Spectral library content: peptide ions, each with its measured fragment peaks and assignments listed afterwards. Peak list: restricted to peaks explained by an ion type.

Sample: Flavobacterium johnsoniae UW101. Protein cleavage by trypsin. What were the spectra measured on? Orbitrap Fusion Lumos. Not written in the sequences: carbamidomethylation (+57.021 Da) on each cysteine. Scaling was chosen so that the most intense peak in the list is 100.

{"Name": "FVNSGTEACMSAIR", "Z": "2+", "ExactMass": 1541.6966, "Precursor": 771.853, "peakList": [[175.118,16,"y1"],[202.082,20,"internal NS"],[219.149,100,"a2"],[247.143,35,"b2"],[361.187,16,"b3"],[577.315,16,"y5"],[737.342,45,"y6"],[808.379,61,"y7"],[937.421,47,"y8"],[1038.468,52,"y9"],[1077.474,14,"y10-H2O"],[1095.489,70,"y10"],[1182.520,64,"y11"],[1279.547,24,"y12-NH3"],[1296.567,73,"y12"]]}
Conf.: 99%

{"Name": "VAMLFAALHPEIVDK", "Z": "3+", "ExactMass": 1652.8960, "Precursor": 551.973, "peakList": [[143.118,47,"a2"],[147.113,31,"y1"],[171.113,54,"b2"],[217.137,27,"internal ML-CO"],[245.133,22,"internal ML"],[262.140,23,"y2"],[620.340,68,"y11^2+"],[676.881,23,"y12^2+"],[700.390,100,"y6"],[837.451,29,"y7"]]}
Conf.: 99%

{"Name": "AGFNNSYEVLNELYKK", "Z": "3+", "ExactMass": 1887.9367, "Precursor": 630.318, "peakList": [[223.107,32,"internal SY-CO"],[229.092,30,"internal NN"],[251.103,17,"internal SY"],[262.118,33,"internal FN"],[275.207,42,"y2"],[292.165,33,"internal YK"],[357.176,22,"internal LNE"],[438.269,25,"y3"],[551.356,44,"y4"],[680.399,24,"y5"],[693.374,22,"y11^2+"],[693.875,31,"y11^2+ isotope"],[750.389,33,"y12^2+"],[794.439,100,"y6"],[798.895,19,"y13-NH3^2+"],[807.413,43,"y13^2+"],[807.911,78,"y13^2+ isotope"],[907.523,100,"y7"],[1006.590,93,"y8"],[1135.631,95,"y9"],[1298.696,69,"y10"],[1385.729,37,"y11"]]}
Conf.: 99%